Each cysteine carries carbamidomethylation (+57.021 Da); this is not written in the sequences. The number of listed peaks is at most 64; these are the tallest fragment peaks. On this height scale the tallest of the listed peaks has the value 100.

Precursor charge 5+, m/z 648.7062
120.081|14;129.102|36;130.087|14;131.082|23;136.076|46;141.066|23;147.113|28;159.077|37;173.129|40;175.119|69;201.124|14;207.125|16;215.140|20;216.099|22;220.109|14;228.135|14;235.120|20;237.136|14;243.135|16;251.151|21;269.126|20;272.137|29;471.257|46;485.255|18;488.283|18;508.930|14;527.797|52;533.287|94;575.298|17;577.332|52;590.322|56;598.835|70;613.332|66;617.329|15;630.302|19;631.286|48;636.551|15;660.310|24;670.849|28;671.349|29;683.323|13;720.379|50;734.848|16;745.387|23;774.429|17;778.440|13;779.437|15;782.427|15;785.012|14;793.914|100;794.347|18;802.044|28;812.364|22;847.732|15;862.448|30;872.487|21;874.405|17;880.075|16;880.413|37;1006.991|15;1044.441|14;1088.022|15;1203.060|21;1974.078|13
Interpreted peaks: 175.119 = y1 | 774.429 = y6 | 613.332 = y10^2 | 670.849 = y11^2 | 720.379 = y12^2 | 793.914 = y13^2 | 862.448 = y14^2 | 575.298 = y14^3 | 1088.022 = y17^2 | 802.044 = y19^3 | 847.732 = y20^3 | 880.075 = y21^3 | 159.077 = b2 | 141.066 = b2-H2O | 269.126 = b3-H2O | 131.082 = a2 | 120.081 = immonium F | 136.076 = immonium Y | 671.349 = y11^2+i | 880.413 = y21^3+i
Sequence: GTQSLNPHNDYCQHFVDTGHRPQNFIR picked at isotope +1 (confidence 0.90)
Molecular formula: C139H204N46O43S
Share of listed intensity explained: 38%
Measured neutral mass: 3238.495 Da (M+1 peak)
Residues the ladder does not order: G1-T2, Q3-N6, N9-D10, Y11-Q13, T18-R21, P22-I26

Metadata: The sample originates from Homo sapiens. The sample: clinical group: histologically normal; time: fetal; material: liver; extract: basic reversed-phase peptide fractionation; method: basic reversed-phase fractionation, LTQ Orbitrap Elite; fraction: 08. The protease here was trypsin. Fragmented using HCD.